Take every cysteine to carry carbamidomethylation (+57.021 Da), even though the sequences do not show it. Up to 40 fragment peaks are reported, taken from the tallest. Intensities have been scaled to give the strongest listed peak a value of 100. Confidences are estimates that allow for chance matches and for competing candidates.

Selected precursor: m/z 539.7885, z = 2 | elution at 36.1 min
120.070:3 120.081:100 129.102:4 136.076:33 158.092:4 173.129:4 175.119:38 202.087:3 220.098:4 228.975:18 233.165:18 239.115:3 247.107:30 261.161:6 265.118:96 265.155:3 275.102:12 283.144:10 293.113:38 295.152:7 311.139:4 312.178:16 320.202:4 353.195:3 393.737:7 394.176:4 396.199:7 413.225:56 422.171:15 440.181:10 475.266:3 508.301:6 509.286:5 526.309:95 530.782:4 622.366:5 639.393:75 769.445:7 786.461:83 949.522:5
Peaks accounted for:
- imm F, 120.081
- imm Y, 136.076
- y1-NH3, 158.092
- y1, 175.119
- int FL-CO, 233.165
- int TH, 239.115
- int FL, 261.161
- a2, 265.118
- b2-H2O, 275.102
- int YF-CO, 283.144
- b2, 293.113
- y2-NH3, 295.152
- int YF, 311.139
- y2, 312.178
- y5++, 320.202
- y6++, 393.737
- y3-NH3, 396.199
- y3, 413.225
- b3-H2O, 422.171
- b3, 440.181
- y7++, 475.266
- y4-H2O, 508.301
- y4-NH3, 509.286
- y4, 526.309
- p-H2O++, 530.782
- y5-NH3, 622.366
- y5, 639.393
- y6, 786.461
- y7, 949.522
Match: EYFLLTHR (prob. 99%)
Calculated mass: 1077.5607 Da | Precursor error: +1.6 ppm | Intensity explained: 90% | Backbone bonds with an ion: 7 of 7 | Order not shown by the fragments: none

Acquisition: Recorded for this sample: organism: Metallosphaera javensis; material: whole cells; treatment: none (host monoculture). The protease here was trypsin. Mass spectrometer Orbitrap Exploris 480, fragmentation HCD.